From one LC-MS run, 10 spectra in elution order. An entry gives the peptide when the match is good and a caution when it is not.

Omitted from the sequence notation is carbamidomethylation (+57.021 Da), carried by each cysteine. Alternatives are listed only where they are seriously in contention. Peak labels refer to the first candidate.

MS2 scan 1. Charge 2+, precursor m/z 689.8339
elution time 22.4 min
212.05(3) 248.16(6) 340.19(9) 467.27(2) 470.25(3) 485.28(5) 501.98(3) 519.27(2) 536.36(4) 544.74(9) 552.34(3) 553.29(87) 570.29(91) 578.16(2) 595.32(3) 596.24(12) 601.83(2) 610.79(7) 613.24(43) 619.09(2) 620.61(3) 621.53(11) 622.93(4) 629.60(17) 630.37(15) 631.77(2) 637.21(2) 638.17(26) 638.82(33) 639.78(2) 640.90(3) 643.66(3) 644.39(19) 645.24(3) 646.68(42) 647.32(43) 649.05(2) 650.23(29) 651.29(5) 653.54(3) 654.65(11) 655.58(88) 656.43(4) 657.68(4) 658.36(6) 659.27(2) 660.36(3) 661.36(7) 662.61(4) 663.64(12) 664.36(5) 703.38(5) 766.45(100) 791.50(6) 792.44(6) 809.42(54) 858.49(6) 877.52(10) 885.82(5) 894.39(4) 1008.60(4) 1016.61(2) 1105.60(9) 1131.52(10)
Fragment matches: y2 248.16, b5-18 467.27, b5 485.28, y5-18 552.34, y10^2+ or y5-17 553.29, y5 570.29, b6-18 595.32, b6-17 596.24, y11^2+ 610.79, b6 613.24, y7 766.45, b8-18 791.50, b8-17 792.44, b8 809.42, y8-17 877.52, y8 894.39, y9 1008.60, b10-18 1016.61, y10 1105.60, b11 1131.52
Best hit: TGDPNQPVPQD[Dehydrated]TK [0.75]; alternatively TGDPNQPVPQDT[Dehydrated]K [0.10]; alternatively other [0.15]
The site of the modification is ambiguous.

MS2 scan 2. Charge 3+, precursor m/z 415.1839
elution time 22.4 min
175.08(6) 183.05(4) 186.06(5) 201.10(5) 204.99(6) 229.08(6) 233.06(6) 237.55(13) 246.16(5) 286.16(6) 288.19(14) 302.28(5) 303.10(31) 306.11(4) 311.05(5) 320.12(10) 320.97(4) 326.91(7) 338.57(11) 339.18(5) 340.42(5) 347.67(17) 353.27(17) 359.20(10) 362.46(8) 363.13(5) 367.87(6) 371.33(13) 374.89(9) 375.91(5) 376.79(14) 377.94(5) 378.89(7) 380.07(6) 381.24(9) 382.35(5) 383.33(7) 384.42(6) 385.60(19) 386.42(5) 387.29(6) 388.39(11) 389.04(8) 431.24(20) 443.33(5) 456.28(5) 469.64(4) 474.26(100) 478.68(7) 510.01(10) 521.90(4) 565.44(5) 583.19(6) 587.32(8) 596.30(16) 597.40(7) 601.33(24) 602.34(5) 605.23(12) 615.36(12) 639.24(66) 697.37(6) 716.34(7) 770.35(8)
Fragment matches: y1 175.08, y2 288.19, y5^2+ 303.10, b5^2+ 320.12, y3 359.20, b3-18 363.13, b6-18^2+ 376.79, b3 381.24, b6^2+ 385.60, y4-18 456.28, y4 474.26, b8^2+ 478.68, y5 605.23, b5 639.24, b6 770.35
Best hit: NHEEEMN[Deamidated]ALR [0.98]
Modified residues: deamidation on N7; Calculated monoisotopic mass: 1242.5299 Da; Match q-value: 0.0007

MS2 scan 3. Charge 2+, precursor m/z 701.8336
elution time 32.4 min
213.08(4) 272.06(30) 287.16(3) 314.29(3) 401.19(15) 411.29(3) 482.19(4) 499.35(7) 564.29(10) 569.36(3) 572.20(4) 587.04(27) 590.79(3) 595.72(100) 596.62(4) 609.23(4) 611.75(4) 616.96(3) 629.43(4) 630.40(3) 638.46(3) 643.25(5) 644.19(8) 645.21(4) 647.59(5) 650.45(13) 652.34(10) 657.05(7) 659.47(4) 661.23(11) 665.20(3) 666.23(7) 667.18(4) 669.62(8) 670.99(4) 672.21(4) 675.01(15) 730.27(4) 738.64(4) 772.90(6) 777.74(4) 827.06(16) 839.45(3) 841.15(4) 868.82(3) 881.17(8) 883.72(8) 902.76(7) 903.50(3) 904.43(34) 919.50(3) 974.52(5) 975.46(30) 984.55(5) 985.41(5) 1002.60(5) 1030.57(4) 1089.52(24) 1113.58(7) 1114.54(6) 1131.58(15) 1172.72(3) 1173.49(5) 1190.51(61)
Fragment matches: b2 213.08, y2 272.06, b3 314.29, y3 401.19, b4-17 411.29, b5-17 482.19, b5 499.35, y4 564.29, y10-18^2+ 587.04, y10^2+ 595.72, y11^2+ 652.34, y5 661.23, b8 839.45, y7 904.43, a9 974.52, y8 975.46, b9-18 984.55, b9-17 985.41, b9 1002.60, y9 1089.52, b10-18 1113.58, b10 1131.58, y10-17 1173.49, y10 1190.51
Best hit: VITNANEN[Ammonia-loss]YEPR [0.75]; alternatively other [0.25]

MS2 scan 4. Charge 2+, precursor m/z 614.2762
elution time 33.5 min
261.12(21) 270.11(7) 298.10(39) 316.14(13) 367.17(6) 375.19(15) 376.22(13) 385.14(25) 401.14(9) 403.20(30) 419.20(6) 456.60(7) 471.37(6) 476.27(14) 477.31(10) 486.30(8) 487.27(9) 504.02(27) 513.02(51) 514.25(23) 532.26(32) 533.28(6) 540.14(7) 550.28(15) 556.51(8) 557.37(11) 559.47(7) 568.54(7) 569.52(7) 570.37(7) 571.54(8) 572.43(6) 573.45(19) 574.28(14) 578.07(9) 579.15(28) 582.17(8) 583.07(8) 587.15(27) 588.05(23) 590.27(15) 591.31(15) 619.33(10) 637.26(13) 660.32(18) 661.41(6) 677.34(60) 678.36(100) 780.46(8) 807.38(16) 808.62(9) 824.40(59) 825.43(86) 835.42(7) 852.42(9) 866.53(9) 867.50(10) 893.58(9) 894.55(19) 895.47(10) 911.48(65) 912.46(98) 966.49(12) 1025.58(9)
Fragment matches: y2 261.12, b3-18 298.10, b3 316.14, a4 375.19, y3 376.22, b4-18 385.14, b4 403.20, b5-18 532.26, b5 550.28, y5 591.31, b6-18 619.33, b6 637.26, y6-18 660.32, y6-18 isotope 661.41, y6 678.36, y7-18 807.38, y7 825.43, b8-17 835.42, b8 852.42, y8 912.46, y9 1025.58
Best hit: DSLSFSNTN[Deamidated]NK [0.55]; alternatively DSLSFSNTNN[Deamidated]K [0.35]; alternatively DSLSFSN[Deamidated]TNNK [0.05]
The site of the modification is ambiguous.

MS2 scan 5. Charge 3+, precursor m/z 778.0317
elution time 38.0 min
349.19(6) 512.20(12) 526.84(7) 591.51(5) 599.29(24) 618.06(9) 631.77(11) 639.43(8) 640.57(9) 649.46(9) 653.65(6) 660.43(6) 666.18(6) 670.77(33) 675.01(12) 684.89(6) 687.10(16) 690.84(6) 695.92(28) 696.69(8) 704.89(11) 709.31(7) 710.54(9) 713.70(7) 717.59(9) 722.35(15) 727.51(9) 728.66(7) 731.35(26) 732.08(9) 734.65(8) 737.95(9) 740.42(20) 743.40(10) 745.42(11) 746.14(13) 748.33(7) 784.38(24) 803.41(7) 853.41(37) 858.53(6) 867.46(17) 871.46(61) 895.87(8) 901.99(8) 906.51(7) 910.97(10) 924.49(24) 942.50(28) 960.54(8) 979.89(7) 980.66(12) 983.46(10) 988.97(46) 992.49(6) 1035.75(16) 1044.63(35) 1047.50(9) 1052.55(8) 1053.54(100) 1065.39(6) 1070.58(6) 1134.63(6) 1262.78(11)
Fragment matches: nothing assigned
Best hit: not identified

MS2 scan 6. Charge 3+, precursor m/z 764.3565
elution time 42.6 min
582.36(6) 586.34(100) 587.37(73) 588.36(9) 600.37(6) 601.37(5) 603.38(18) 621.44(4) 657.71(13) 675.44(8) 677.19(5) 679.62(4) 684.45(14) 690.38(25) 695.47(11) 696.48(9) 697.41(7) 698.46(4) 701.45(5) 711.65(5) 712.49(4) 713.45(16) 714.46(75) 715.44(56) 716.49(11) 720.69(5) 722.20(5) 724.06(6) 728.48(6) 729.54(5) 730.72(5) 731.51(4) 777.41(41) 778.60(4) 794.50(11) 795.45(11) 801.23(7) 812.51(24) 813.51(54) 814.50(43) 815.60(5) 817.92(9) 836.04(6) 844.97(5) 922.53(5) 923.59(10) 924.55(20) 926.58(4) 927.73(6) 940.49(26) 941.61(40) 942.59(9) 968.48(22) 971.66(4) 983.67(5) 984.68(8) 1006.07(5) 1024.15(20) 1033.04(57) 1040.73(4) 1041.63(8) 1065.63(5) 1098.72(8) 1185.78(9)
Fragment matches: y6-17 586.34, y6 603.38, y13^2+ 657.71, b13-18^2+ 675.44, b13^2+ 684.45, y7 690.38, b7 728.48, y8 777.41, y8 isotope 778.60, y16^2+ 817.92, b16^2+ 844.97, y9 924.55, y19^2+ 968.48, y20^2+ 1033.04, b10 1065.63
Best hit: LLEGEDAHLSSSQFSSGSQSS[Dehydrated]R [0.40]; alternatively LLEGEDAHLSSSQFSSGS[Dehydrated]QSSR [0.20]; alternatively LLEGEDAHLSSSQFSSGSQS[Dehydrated]SR [0.20]; alternatively LLEGEDAHLSSSQFSS[Dehydrated]GSQSSR [0.05]; alternatively other [0.15]
The site of the modification is ambiguous.

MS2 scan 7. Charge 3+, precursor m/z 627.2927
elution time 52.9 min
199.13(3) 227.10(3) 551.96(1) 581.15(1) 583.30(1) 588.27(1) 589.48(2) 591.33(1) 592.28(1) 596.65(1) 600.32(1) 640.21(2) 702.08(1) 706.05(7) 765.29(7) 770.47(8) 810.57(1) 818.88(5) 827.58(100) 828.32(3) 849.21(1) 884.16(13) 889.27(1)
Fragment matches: a2 199.13, b2 227.10, y11^2+ 706.05, y12^2+ 770.47, y13^2+ 827.58, y14^2+ 884.16
Best hit: ILNEMRD[Dehydrated]QYEQMAEK [0.15]; alternatively ILNEMRDQYE[Dehydrated]QMAEK [0.10]; alternatively ILNEMRDQYEQMAE[Dehydrated]K [0.10]; alternatively other [0.65]
The site of the modification is ambiguous.

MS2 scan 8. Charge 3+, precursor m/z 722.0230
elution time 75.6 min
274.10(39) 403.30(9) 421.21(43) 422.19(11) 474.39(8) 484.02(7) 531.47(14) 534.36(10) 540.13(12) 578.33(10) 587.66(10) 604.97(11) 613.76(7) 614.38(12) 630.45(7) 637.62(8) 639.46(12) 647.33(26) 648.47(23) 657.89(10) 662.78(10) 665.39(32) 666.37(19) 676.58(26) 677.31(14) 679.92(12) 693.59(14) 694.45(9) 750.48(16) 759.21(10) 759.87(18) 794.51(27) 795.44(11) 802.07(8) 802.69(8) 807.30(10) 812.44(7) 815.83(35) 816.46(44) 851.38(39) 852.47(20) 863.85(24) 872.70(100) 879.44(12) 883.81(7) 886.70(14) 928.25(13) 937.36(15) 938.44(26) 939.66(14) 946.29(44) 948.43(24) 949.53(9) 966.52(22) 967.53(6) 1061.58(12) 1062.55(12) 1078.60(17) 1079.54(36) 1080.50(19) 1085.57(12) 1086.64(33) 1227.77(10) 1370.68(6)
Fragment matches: y3 274.10, y4 421.21, y4 isotope 422.19, b10-18^2+ 531.47, y5 534.36, b10^2+ 540.13, b11-18^2+ 604.97, b11^2+ 613.76, y6 647.33, b14-18^2+ 750.48, b14^2+ 759.21, y7 794.51, y7 isotope 795.44, b15^2+ 815.83, y8 851.38, y8 isotope 852.47, b16^2+ 872.70, b8 879.44, y9 938.44, b17^2+ 946.29, b9-18 948.43, b9-18 isotope 949.53, b9 966.52, b9 isotope 967.53, b10 1079.54, b10 isotope 1080.50, y10 1085.57, b13 1370.68
Best hit: IYQ[Deamidated]GTEADSIFSGFLIFPSA [0.90]
Modified residues: deamidation on Q3; Calculated monoisotopic mass: 2163.0412 Da; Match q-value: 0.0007

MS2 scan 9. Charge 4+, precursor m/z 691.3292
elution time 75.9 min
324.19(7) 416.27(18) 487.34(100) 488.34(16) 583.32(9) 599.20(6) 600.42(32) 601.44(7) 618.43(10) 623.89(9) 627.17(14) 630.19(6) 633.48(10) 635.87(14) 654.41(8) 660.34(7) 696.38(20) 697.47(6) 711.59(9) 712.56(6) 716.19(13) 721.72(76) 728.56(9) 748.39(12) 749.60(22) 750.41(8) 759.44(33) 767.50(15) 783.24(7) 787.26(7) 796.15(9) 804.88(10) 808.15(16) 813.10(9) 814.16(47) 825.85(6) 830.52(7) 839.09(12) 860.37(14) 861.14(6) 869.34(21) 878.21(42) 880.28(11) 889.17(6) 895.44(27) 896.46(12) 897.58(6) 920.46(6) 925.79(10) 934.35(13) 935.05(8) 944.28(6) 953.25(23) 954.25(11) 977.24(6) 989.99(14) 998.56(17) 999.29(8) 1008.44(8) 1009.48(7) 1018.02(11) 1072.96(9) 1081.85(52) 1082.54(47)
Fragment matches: b2 324.19, y3 416.27, y4 487.34, y4 isotope 488.34, b4 583.32, y5 600.42, y5 isotope 601.44, b5 696.38, b5 isotope 697.47, y6 728.56, y13^2+ 749.60, b6 767.50, y14^2+ 814.16, y15^2+ 878.21, b7 895.44, b7 isotope 896.46, y17^2+ 998.56, b8 1008.44, b17^2+ 1018.02, b18-18^2+ 1072.96, b18^2+ 1081.85
Best hit: YCMQLAQIQEMIGSVEEQLAQLR, carrying an aluminium ion in place of three protons (+23.958 Da) at an undetermined site [0.90]

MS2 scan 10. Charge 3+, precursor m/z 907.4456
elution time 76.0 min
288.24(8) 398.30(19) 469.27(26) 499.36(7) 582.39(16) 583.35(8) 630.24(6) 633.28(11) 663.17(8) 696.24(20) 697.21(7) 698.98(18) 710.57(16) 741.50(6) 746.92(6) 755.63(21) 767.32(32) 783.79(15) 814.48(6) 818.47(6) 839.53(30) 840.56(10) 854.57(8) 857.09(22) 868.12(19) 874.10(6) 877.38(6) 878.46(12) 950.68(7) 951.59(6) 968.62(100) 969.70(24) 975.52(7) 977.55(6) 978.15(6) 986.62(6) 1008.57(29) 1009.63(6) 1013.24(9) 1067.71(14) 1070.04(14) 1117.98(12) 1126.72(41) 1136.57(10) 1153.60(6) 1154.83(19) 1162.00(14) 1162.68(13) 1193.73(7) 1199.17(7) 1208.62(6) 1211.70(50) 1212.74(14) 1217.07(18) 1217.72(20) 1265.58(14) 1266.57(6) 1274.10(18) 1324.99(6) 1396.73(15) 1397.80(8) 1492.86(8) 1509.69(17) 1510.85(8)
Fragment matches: nothing assigned
Best hit: unassigned

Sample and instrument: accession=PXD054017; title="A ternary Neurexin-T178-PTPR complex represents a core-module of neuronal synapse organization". The study covers Mus musculus and Rattus norvegicus. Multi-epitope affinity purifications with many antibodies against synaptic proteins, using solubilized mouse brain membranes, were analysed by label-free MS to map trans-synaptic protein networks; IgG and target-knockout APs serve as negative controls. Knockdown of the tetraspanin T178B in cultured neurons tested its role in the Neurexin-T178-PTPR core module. Sample details: material: brain membrane fraction; genotype: HA-NLGN1 knock-in; treatment: affinity purification with anti-HA-NLGN1; method: Orbitrap Elite, CID top10. The protease used was trypsin. Expect fragment mass errors of up to 0.5 m/z.